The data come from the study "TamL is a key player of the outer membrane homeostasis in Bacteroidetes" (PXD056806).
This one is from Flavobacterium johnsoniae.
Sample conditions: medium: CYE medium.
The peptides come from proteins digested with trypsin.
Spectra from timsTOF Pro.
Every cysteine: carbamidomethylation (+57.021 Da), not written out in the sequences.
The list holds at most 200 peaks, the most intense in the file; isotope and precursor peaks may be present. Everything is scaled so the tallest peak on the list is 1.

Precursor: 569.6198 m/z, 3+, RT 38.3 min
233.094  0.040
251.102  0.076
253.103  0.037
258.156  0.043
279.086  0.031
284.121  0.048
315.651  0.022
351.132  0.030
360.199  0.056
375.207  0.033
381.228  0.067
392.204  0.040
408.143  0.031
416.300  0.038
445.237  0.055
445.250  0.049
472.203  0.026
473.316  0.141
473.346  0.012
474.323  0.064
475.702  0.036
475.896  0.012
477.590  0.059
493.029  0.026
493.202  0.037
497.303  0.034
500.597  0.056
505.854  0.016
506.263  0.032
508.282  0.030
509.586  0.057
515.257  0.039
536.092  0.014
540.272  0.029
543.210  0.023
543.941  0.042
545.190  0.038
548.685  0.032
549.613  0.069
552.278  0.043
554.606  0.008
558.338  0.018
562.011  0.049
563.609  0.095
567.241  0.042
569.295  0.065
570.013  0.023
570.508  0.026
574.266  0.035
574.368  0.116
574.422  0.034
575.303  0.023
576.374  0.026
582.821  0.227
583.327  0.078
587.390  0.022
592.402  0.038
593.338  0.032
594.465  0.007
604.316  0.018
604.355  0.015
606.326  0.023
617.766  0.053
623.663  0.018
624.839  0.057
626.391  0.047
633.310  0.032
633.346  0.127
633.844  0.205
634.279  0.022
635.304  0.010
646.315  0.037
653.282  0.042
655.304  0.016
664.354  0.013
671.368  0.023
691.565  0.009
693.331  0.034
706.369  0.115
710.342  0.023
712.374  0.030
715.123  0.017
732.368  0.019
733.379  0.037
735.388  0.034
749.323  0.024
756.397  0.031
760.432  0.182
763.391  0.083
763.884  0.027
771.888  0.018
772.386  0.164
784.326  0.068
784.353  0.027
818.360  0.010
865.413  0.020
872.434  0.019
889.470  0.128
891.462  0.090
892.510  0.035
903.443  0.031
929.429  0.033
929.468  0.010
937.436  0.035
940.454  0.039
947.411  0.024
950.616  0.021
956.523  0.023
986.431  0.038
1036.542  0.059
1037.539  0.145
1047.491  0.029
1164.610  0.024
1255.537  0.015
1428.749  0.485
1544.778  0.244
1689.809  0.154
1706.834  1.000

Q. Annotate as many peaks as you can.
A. 416.300: y3 +KIR; 473.316: y4 +G; 574.368: y5 +T; 760.432: y7 +GE; 889.470: y8 +E; 445.237: y8^2; 1036.542: y9 +F; 582.821: y10^2 +K; 633.346: y11^2 +T; 1428.749: y12 +Y; 772.386: y13^2 +D; 543.210: b4; 818.360: b6 +KF; 947.411: b7 +E; 567.241: b9^2 +GE; 617.766: b10^2 +T; 872.434: y8-NH3; 624.839: y11-NH3^2; 706.369: y12-NH3^2; 763.391: y13-H2O^2; 653.282: b5-H2O; 986.431: b8-H2O; 251.102: a2; 563.609: prec-H2O^3; 1706.834: prec; 506.263: int TKFE; 474.323: y4 13C; 583.327: y10^2 13C

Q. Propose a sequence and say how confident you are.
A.
* YDYTKFEGETGKIR: 0.99

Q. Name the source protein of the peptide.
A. Enolase (eno, A5FN12), residues 254 to 267.

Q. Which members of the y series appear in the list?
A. y3, y4, y5, y7, y8, y9, y10, y11, y12 and y13.

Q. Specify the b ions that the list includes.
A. b4, b6, b7, b9 and b10.

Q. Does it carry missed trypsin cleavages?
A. 2 found, after K5 and K12.